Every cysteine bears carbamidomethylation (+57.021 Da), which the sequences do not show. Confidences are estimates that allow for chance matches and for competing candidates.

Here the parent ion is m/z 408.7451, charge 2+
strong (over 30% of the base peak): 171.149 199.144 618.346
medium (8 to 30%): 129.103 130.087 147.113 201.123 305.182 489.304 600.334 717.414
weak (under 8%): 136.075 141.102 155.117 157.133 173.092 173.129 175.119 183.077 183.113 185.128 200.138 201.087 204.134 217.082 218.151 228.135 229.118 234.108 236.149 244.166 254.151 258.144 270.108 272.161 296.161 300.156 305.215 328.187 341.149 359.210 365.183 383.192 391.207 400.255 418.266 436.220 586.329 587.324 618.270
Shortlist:
- VVEALSAK (0.99)
Monoisotopic mass: 815.4753 Da
Share of listed intensity explained: 88%
Cleavages seen: 7 of 7
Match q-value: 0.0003
Species: Dictyostelium discoideum
Observed mass: 815.476 Da
Fragment matches: [(618.35, "y6"), (171.15, "a2"), (199.14, "b2"), (717.41, "y7"), (305.18, "y3"), (147.11, "y1"), (129.10, "y1-H2O"), (489.30, "y5"), (130.09, "y1-NH3"), (600.33, "y6-H2O"), (201.12, "y2-NH3"), (218.15, "y2"), (201.09, "int. EA"), (229.12, "int. VE"), (418.27, "y4"), (200.14, "y2-H2O"), (236.15, "y5-H2O 2+"), (173.09, "int. EA-CO"), (300.16, "int. VEA"), (359.21, "y7 2+"), (328.19, "b3"), (254.15, "int. ALS-H2O"), (400.26, "y4-H2O"), (185.13, "int. AL"), (272.16, "int. ALS"), (157.13, "int. AL-CO"), (183.08, "int. EA-H2O")]

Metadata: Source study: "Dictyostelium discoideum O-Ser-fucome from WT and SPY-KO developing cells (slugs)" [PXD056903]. The specimen is from Dictyostelium discoideum. O-fucosylated proteins of Dictyostelium discoideum slugs were captured by immunoprecipitation with anti-O-Ser-fucose antibodies. Wild-type AX3 was compared with a spy knockout lacking the O-fucosyltransferase, using three biological replicates with three technical replicates each. The protease used was trypsin. Setup: Q Exactive Plus, HCD.